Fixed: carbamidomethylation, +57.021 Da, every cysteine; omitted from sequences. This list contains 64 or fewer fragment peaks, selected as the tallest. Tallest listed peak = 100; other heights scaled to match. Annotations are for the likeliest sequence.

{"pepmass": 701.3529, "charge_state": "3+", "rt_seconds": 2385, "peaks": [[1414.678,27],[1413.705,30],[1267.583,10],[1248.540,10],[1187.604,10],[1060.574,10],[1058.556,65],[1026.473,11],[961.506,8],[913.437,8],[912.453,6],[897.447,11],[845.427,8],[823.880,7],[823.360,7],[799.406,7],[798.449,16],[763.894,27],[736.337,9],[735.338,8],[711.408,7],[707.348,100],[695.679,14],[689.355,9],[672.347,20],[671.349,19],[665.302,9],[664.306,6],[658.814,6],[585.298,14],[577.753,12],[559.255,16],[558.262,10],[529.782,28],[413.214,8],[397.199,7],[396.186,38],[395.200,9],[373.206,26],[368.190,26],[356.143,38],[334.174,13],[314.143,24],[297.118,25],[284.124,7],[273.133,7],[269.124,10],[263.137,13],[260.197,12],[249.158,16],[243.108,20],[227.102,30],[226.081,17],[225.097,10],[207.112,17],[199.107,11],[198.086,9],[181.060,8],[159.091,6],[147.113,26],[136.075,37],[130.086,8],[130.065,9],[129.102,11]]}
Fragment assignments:
m/z 707.348: y(12)++
m/z 1058.556: y(9)
m/z 356.143: internal-PEE
m/z 396.186: b(4)-NH3
m/z 136.075: Y immonium
m/z 1413.705: y(12)
m/z 227.102: internal-PE
m/z 529.782: y(9)++
m/z 763.894: y(13)++
m/z 147.113: y(1)
m/z 297.118: b(3)-NH3
m/z 314.143: b(3)
m/z 243.108: b(2)
m/z 671.349: b(6)-H2O
m/z 226.081: b(2)-NH3
m/z 798.449: y(7)
m/z 559.255: b(5)-NH3
m/z 695.679: parent-NH3+++
m/z 585.298: y(10)-H2O++
m/z 334.174: internal-AVY
m/z 263.137: internal-VY
m/z 260.197: y(2)
m/z 129.102: y(1)-H2O
m/z 199.107: internal-PE-CO
m/z 897.447: b(8)-H2O
m/z 1026.473: b(9)-H2O
m/z 558.262: b(5)-H2O
m/z 1187.604: y(10)
m/z 225.097: b(2)-H2O
m/z 395.200: b(4)-H2O
m/z 689.355: b(6)
m/z 130.086: y(1)-NH3
m/z 913.437: b(16)-NH3++
m/z 961.506: y(8)
m/z 413.214: b(4)
m/z 845.427: y(14)++
m/z 711.408: y(6)
Best candidate: QNAVYLPEEPYSHSNLIK
Reliability: 90%
Modifications: none; Chemical formula: C95H144N24O30; Error: -5.3 ppm; Matched intensity: 71%; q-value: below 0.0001; Protein: Beta-Casp domain-containing protein (ints-9, Q95ZM2); Observed mass: 2101.037 Da

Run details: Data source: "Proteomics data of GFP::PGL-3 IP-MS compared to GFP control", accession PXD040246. The sample analysed here came from Caenorhabditis elegans. Conditions of this sample: material: embryos; treatment: heat stress (26 °C); extract: GFP-Trap immunoprecipitation. Protease: trypsin. Recorded with HCD fragmentation (instrument: Orbitrap Exploris 480).